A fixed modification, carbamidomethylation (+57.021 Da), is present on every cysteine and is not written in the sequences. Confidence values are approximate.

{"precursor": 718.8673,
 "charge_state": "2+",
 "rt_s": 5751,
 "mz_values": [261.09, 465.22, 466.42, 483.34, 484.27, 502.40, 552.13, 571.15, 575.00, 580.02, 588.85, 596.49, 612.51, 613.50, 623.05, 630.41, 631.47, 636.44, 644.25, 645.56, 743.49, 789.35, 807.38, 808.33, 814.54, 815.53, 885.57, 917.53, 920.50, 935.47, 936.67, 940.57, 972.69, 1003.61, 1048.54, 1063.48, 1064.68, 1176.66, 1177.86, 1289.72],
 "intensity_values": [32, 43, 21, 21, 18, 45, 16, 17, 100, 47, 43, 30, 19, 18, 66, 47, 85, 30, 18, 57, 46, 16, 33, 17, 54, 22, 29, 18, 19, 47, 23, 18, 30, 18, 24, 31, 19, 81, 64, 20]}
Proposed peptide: YGEDSAALQKLLE
Match probability: 99%
Modified residues: none
Theoretical neutral mass: 1435.7195 Da
Precursor error: +0.4 ppm
Bonds covered: 9 of 12
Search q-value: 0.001
Taxon: Schizosaccharomyces pombe
Observed mass: 1435.720 Da
Order not fixed by the main ion series: Y1-D4
Fragment annotation:
* 1176.66 = b11
* 645.56 = b12(2+)
* 814.54 = y7
* 935.47 = b9
* 630.41 = y5
* 743.49 = y6
* 502.40 = y4
* 465.22 = b4
* 588.85 = b11(2+)
* 807.38 = b8
* 261.09 = y2
* 1063.48 = b10
* 972.69 = y9
* 885.57 = y8
* 815.53 = y7 isotope
* 1289.72 = b12
* 1064.68 = b10 isotope
* 917.53 = b9-H2O
* 808.33 = b8 isotope
* 552.13 = b5
* 789.35 = b8-H2O

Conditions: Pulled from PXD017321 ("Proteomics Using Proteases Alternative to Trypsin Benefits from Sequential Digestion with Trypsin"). The sample material stems from Schizosaccharomyces pombe OY26. Sample details: strain: oy26; material: whole cell lysate; extract: in-gel digest with GluC. Proteolysis: Glu-C. The measurements used LTQ Orbitrap Elite as the mass spectrometer and CID for fragmentation. Fragment m/z values are accurate only to about 0.5.